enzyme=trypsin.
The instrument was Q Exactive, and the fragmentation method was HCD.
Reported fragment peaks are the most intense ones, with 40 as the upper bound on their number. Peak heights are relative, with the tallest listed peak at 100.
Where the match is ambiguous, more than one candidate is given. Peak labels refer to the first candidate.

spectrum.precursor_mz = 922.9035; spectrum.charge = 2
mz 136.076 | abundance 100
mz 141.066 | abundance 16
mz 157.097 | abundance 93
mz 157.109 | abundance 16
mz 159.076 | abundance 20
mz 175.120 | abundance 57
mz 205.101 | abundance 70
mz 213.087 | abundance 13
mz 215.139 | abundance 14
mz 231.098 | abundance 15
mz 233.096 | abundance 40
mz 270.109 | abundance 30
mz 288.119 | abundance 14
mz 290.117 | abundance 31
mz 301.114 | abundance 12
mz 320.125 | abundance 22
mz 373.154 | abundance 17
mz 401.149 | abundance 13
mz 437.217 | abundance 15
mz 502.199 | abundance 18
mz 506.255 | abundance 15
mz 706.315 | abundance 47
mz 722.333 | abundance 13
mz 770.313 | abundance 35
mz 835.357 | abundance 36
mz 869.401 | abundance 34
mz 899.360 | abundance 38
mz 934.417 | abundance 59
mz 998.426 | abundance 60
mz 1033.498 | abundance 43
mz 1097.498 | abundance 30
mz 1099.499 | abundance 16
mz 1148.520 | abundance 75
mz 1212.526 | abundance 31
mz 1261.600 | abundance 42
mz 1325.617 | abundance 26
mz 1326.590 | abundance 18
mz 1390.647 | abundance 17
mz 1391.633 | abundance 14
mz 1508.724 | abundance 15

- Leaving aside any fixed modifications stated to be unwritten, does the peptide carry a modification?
  Yes. To report: oxidation on M12.

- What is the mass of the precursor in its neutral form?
  1843.792 Da, which is the difference m/z − 1.00728 multiplied by 2.

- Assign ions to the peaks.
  {"y1 +R": 175.120, "y3 +FD": 437.217, "y6 +GM[Oxidation]E": 770.313, "y7 +E": 899.360, "y8 +V": 998.426, "y9 +V": 1097.498, "y10 +D": 1212.526, "y11 +L": 1325.617, "b2 +TM": 233.096, "b3 +G": 290.117, "y1-H2O": 157.109, "y6-CH4SO": 706.315, "y7-CH4SO": 835.357, "y9-CH4SO": 1033.498, "y10-CH4SO": 1148.520, "y12-CH4SO": 1390.647, "b4-H2O": 373.154, "b5-H2O": 502.199, "a2": 205.101, "int(GTE-H2O)": 270.109, "int(GTE)": 288.119}

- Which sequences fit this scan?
    TMGTELDVVEGM[Oxidation]EFDR: 0.99

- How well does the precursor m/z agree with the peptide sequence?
  The theoretical value, m/z 922.9057, yields a relative error of -2.4 ppm.

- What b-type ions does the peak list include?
  b2 and b3.

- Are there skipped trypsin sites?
  Zero missed sites.